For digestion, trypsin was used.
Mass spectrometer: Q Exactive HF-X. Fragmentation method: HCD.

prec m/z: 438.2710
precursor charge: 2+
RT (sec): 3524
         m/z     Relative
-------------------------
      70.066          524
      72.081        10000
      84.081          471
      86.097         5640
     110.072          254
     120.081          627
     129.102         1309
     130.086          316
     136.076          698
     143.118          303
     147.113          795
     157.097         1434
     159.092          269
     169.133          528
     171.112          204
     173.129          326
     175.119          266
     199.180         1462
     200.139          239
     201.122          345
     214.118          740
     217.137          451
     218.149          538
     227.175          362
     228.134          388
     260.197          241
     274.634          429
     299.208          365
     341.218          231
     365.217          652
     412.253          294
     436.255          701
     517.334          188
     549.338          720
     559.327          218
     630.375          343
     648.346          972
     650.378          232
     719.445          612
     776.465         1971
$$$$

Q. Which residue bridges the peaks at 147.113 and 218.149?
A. Spacing 71.036 -> alanine (A), residue mass 71.037.

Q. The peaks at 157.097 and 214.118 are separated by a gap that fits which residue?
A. Observed 57.021, residue mass 57.021, matched to glycine (G).

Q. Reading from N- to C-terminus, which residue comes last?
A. Lysine, i.e. K.

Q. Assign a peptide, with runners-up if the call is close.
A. VGGLLAFAK [0.99]

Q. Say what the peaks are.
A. 72.081: immonium V, 84.081: immonium K-NH3, 86.097: immonium L/I, 120.081: immonium F, 129.102: a2, 130.086: y1-NH3, 143.118: int(GL-CO), 147.113: y1, 157.097: b2, 171.112: int(GL), 199.180: int(LL-CO), 200.139: y2-H2O, 201.122: y2-NH3, 214.118: b3, 218.149: y2, 227.175: int(LL), 228.134: int(GGL), 341.218: int(GGLL), 365.217: y3, 436.255: y4, 549.338: y5, 719.445: y7, 776.465: y8

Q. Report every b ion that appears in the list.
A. b2 and b3.

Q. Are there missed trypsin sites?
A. None present.

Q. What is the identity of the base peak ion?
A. The annotation at m/z 72.081 is immonium V, which stands for the immonium ion of valine.